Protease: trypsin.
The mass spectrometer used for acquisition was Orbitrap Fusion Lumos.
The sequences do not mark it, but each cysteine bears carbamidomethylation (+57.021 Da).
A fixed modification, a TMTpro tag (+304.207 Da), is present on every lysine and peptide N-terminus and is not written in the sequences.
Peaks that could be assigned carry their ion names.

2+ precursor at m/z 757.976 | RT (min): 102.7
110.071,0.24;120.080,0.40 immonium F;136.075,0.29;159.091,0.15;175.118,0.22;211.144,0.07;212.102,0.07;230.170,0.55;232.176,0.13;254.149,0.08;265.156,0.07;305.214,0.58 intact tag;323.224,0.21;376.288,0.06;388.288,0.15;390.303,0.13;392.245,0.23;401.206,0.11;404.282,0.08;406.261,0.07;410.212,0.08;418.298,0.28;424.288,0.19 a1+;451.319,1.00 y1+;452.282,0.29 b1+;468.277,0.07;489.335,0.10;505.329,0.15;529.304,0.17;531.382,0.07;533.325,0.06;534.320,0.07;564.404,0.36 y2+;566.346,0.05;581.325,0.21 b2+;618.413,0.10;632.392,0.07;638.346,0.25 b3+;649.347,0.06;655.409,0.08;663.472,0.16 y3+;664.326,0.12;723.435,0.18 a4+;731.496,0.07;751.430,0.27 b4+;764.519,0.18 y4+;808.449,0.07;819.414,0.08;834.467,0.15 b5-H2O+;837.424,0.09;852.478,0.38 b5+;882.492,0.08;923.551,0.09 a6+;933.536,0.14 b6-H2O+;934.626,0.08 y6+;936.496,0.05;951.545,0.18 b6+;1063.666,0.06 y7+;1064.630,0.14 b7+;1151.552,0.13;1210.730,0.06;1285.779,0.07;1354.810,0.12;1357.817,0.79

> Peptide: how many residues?
Residue count: 8.

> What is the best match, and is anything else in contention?
FEGLTVLK
Chance of being right: 99%

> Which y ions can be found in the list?
y1, y2, y3, y4, y6 and y7.

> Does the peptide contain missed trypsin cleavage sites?
Missed sites: 0.

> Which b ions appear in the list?
b1, b2, b3, b4, b5, b6 and b7.